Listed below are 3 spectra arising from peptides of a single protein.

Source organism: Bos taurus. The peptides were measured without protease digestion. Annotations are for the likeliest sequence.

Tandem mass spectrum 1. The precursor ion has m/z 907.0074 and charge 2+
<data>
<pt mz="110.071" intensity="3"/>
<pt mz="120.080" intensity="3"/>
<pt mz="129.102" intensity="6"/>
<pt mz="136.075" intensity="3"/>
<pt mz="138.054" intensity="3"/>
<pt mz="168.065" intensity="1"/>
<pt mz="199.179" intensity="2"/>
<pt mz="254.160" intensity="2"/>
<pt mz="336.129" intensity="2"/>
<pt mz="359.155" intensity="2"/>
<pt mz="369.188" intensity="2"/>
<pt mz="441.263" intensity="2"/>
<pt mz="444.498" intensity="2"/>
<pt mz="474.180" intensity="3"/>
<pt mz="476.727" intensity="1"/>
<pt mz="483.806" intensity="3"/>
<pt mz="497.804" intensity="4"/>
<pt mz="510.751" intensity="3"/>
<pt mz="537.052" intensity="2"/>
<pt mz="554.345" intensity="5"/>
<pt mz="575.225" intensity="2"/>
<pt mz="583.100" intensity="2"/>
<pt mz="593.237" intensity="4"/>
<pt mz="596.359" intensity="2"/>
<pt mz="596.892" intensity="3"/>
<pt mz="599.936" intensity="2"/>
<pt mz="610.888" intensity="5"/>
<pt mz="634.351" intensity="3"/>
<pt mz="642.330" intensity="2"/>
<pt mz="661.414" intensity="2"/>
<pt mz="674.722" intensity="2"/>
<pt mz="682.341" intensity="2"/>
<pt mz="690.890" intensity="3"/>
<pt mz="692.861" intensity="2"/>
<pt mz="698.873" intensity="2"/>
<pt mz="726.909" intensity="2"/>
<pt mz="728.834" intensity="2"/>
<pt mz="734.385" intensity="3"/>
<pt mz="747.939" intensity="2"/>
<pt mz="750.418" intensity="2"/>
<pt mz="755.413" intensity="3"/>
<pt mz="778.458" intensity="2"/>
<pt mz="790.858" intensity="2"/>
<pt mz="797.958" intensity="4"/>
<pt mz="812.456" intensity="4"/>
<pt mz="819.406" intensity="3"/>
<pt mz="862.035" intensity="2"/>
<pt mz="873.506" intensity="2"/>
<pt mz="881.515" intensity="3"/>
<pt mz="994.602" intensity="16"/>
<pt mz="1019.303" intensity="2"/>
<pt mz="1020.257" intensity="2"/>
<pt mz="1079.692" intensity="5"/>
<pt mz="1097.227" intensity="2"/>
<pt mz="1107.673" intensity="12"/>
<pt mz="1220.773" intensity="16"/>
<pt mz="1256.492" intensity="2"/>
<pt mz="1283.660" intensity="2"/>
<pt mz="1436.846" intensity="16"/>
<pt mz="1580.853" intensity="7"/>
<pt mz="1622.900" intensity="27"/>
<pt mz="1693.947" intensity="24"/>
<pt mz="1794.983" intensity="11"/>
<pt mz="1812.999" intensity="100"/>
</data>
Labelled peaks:
  593.237 y6
  819.406 y8
  254.160 b2
  369.188 b3
  881.515 b8
  441.263 b8++
  994.602 b9
  497.804 b9++
  1107.673 b10
  554.345 b10++
  1220.773 b11
  610.888 b11++
  661.414 b12++
  1436.846 b13
  1622.900 b15
  1693.947 b16
  359.155 y4-H2O
  474.180 y5-H2O
  575.225 y6-H2O
  750.418 b7-H2O
  1079.692 a10
  1812.999 parent
Suggested sequence: RPDATKVLIIITDGEAT
Probability: 99%

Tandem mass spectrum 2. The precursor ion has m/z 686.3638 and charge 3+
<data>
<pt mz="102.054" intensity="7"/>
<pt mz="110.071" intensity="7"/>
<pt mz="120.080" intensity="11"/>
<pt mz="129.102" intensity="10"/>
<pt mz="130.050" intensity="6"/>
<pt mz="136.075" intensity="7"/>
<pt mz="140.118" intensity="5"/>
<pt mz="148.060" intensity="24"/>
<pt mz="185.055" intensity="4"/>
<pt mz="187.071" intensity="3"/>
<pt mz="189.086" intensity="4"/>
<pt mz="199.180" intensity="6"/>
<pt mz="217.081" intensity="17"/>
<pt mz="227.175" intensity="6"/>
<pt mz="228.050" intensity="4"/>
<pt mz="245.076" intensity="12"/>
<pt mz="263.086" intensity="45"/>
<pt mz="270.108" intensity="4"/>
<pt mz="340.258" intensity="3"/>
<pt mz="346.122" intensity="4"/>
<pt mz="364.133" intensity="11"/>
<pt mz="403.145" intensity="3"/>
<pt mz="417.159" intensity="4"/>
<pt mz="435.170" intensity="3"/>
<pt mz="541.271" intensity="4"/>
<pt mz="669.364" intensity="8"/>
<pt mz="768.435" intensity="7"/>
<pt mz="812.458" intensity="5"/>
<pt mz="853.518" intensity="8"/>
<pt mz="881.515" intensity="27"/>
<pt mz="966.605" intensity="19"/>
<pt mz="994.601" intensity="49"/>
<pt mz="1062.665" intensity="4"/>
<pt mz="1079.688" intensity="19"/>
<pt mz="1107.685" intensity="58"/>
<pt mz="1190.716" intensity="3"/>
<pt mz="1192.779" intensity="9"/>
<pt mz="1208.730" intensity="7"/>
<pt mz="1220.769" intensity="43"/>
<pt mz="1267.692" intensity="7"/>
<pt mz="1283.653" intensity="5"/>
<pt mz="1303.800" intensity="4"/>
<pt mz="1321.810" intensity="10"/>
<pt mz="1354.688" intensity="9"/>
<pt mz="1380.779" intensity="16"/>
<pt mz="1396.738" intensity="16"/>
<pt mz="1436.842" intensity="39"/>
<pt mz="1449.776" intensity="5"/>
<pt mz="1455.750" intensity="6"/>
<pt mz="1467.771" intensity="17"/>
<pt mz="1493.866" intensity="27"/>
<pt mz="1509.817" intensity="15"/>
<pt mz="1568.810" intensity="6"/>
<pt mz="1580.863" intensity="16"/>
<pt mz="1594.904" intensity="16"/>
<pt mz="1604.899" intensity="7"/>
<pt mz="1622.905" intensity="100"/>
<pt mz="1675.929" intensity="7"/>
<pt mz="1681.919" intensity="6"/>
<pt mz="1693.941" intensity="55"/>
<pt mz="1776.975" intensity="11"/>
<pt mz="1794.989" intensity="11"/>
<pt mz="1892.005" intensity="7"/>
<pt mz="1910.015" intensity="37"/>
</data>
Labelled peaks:
  148.060 y1
  263.086 y2
  364.133 y3
  435.170 y4
  541.271 b5
  669.364 b6
  768.435 b7
  881.515 b8
  994.601 b9
  1107.685 b10
  1220.769 b11
  1321.810 b12
  1436.842 b13
  1493.866 b14
  1622.905 b15
  1693.941 b16
  1794.989 b17
  1910.015 b18
  130.050 y1-H2O
  245.076 y2-H2O
  346.122 y3-H2O
  417.159 y4-H2O
  1303.800 b12-H2O
  1604.899 b15-H2O
  1675.929 b16-H2O
  1776.975 b17-H2O
  1892.005 b18-H2O
  853.518 a8
  966.605 a9
  1079.688 a10
  1192.779 a11
  1594.904 a15
  187.071 internal-DA
  189.086 internal-TD-CO
  199.180 internal-LI-CO
  217.081 internal-TD
  227.175 internal-LI
  340.258 internal-LII
  403.145 internal-TDGE
  102.054 Imm-E
Suggested sequence: RPDATKVLIIITDGEATDE
Probability: 99%

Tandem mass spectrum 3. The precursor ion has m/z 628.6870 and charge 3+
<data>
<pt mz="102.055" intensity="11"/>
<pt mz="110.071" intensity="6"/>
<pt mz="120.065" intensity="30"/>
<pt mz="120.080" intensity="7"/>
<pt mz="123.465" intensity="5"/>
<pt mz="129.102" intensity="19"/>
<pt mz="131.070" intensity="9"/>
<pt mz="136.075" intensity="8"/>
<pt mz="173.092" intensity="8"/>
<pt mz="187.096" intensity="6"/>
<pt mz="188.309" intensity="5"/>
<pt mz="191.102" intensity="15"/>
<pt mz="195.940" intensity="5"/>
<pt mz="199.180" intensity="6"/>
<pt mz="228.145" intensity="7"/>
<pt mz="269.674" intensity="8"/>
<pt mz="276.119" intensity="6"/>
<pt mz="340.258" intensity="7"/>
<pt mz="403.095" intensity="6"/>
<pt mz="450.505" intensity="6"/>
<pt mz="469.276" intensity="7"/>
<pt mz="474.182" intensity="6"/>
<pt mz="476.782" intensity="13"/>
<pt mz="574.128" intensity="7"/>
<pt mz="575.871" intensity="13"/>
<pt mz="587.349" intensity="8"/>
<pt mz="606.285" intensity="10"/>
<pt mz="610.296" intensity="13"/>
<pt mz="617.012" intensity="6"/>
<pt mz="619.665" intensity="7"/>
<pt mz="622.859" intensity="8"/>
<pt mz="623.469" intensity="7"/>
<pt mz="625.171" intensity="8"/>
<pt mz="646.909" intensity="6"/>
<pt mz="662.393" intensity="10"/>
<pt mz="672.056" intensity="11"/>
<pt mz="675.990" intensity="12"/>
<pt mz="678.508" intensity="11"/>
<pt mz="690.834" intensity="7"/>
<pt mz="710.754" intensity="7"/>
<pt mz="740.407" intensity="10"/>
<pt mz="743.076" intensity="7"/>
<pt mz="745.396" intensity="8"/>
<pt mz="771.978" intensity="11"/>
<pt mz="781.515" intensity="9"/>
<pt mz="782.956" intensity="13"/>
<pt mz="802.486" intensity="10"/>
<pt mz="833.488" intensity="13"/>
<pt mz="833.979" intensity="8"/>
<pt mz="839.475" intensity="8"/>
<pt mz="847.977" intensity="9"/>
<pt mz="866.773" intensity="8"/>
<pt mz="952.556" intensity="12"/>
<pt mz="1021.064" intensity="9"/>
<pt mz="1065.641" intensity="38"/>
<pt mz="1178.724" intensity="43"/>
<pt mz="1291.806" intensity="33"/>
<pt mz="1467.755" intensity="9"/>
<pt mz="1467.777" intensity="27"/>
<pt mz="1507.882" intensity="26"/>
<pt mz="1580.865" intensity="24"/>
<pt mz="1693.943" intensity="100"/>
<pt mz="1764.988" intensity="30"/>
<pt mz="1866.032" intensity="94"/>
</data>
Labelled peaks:
  120.065 y1
  191.102 y2
  228.145 b2
  740.407 b7
  839.475 b8
  952.556 b9
  476.782 b9++
  1065.641 b10
  1178.724 b11
  1291.806 b12
  1507.882 b14
  782.956 b15++
  1693.943 b16
  1764.988 b17
  102.055 y1-H2O
  173.092 y2-H2O
  474.182 y5-H2O
  340.258 internal-LII
Suggested sequence: ARPDATKVLIIITDGEAT
Probability: 99%

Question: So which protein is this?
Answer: Integrin alpha-L (ITGAL, P61625).

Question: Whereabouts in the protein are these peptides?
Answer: ARPDATKVLIIITDGEAT (248-265), RPDATKVLIIITDGEAT (249-265), RPDATKVLIIITDGEATDE (249-267).

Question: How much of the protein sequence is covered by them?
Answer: 2% coverage, from 20 of 1165 residues.